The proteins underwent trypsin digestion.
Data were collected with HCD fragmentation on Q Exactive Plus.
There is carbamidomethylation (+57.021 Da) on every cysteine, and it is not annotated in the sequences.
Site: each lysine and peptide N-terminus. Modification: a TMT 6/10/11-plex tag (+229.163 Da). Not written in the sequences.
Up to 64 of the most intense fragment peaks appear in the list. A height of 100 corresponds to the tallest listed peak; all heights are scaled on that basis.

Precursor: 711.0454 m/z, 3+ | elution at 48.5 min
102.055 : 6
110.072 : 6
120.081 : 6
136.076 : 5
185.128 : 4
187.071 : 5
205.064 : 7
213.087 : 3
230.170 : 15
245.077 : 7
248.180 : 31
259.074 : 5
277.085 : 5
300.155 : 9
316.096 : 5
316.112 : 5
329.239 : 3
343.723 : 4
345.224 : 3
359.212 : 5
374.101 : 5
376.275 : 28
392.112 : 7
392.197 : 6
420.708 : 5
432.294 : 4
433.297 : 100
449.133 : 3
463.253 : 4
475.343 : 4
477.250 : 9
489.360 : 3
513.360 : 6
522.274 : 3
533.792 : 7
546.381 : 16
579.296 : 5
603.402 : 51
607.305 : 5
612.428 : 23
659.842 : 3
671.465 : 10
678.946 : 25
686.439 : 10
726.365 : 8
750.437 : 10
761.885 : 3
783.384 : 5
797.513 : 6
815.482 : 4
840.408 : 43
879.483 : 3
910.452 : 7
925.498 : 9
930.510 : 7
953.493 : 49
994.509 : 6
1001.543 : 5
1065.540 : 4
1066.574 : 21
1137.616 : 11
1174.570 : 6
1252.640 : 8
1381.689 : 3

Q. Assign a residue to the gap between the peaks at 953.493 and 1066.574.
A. Measured gap 113.081 versus residue mass 113.084: a match to leucine or isoleucine (L/I).

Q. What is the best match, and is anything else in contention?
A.
  EYGFGGILADEM[Oxidation]GLGK [almost certain]

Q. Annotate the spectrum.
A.
376.275 y_1
433.297 y_2
546.381 y_3
603.402 y_4
750.437 y_5
879.483 y_6
994.509 y_7
1065.540 y_8
359.212 b_1
522.274 b_2
579.296 b_3
726.365 b_4
783.384 b_5
840.408 b_6
953.493 b_7
1066.574 b_8
1137.616 b_9
1252.640 b_10
1381.689 b_11
686.439 y_5-CH4SO
815.482 y_6-CH4SO
930.510 y_7-CH4SO
1001.543 y_8-CH4SO
925.498 a_7
185.128 internal LA
187.071 internal AD
205.064 internal M[Oxidation]G
245.077 internal DE
259.074 internal EM[Oxidation]-H2O
277.085 internal EM[Oxidation]
300.155 internal LAD
316.112 internal ADE
374.101 internal DEM[Oxidation]-H2O
392.112 internal DEM[Oxidation]
449.133 internal DEM[Oxidation]G
102.055 immonium E
120.081 immonium F
136.076 immonium Y
230.170 intact tag

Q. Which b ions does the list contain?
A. b1, b2, b3, b4, b5, b6, b7, b8, b9, b10 and b11.

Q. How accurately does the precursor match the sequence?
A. The deviation from the calculated m/z of 711.0430 is +3.3 ppm.

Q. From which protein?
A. ATP-dependent helicase (DQK91_13335, A0A6P1ZEV6), residues 623 to 638.

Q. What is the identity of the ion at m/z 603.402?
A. The peak at m/z 603.402 belongs to y_4, i.e. the last 4 residues (GLGK), charge 1+.